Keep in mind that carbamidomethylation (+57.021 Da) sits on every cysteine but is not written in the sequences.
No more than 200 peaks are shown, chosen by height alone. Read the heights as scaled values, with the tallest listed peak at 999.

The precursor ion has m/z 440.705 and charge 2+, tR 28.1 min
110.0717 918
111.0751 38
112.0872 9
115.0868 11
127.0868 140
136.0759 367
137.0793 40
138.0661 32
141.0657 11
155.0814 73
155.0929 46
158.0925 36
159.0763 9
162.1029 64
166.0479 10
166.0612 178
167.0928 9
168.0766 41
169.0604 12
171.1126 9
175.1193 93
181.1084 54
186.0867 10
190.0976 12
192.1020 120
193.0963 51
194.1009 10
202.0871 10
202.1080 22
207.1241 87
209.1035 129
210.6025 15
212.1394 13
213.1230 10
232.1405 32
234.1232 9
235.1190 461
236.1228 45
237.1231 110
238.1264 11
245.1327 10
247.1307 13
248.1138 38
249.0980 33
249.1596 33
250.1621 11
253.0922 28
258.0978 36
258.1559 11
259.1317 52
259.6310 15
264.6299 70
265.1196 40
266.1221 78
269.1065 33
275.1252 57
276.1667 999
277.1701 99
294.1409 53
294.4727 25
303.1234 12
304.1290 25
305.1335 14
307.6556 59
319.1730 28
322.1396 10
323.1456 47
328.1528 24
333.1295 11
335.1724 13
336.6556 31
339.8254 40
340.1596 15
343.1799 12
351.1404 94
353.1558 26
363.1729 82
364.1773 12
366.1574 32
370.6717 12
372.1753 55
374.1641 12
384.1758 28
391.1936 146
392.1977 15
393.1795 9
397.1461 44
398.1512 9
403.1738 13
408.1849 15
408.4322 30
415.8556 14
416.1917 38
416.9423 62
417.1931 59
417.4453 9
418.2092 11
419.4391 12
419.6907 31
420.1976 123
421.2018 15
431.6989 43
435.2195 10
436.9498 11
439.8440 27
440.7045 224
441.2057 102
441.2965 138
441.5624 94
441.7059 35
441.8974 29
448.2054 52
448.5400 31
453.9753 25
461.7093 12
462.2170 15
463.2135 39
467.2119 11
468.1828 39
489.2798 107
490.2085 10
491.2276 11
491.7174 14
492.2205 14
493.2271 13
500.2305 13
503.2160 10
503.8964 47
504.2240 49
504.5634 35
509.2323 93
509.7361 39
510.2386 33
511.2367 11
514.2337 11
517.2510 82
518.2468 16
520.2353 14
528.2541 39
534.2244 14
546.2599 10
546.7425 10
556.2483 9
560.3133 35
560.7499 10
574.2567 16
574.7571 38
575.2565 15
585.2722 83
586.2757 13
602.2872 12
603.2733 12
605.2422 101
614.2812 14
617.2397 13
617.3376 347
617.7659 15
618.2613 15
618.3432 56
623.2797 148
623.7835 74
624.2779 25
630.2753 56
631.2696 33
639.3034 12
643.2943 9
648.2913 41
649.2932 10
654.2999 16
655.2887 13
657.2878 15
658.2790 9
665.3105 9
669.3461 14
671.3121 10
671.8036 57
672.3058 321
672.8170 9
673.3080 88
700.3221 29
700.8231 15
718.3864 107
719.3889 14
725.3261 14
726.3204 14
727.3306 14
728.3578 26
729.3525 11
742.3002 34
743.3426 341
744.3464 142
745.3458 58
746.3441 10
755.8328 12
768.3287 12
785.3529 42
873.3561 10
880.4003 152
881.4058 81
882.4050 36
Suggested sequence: HASGHDTR (secure, 99%)
Modified residues: none; Molecular formula: C34H53N15O13; Theoretical neutral mass: 879.3947 Da; Matched intensity: 45%; Protein's organism: Homo sapiens; Residues whose order the peaks leave open: none
Ions assigned:
- 175.12: y1 +R
- 276.17: y2 +T
- 391.19: y3 +D
- 528.25: y4 +H
- 264.63: y4++
- 585.27: y5 +G
- 672.31: y6 +S
- 336.66: y6++
- 743.34: y7 +A
- 372.18: y7++
- 209.10: b2 +HA
- 353.16: b4 +SG
- 605.24: b6 +HD
- 303.12: b6++
- 158.09: y1-NH3
- 258.16: y2-H2O
- 374.16: y3-NH3
- 510.24: y4-H2O
- 654.30: y6-H2O
- 725.33: y7-H2O
- 726.32: y7-NH3
- 363.17: y7-H2O++
- 168.08: b4-H2O++
- 181.11: a2
- 431.70: precursor-H2O++
- 440.70: precursor++
- 880.40: precursor
- 141.07: internal AS-H2O
- 159.08: internal AS
- 253.09: internal HD
- 397.15: internal SGHD
- 110.07: immonium H
- 112.09: immonium R-NH3
- 111.08: immonium H 13C
- 277.17: y2 13C
- 392.20: y3 13C
- 398.15: internal SGHD 13C
- 441.21: precursor++ 13C
- 441.71: precursor++ 13C2
- 586.28: y5 13C
- 673.31: y6 13C
- 744.35: y7 13C
- 745.35: y7 13C2
- 746.34: y7 13C3
- 881.41: precursor 13C
- 882.41: precursor 13C2
Another precursor seems to contribute: YTGAGLSGR, charge 2, m/z 441.23; its peaks: y2 232.14, b2 265.12, y3 319.17, b3 322.14, b4 393.18, y5 489.28, y6 560.31, y7 617.34, y8 718.39

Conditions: Species sampled: Homo sapiens. The method of fragmentation was HCD.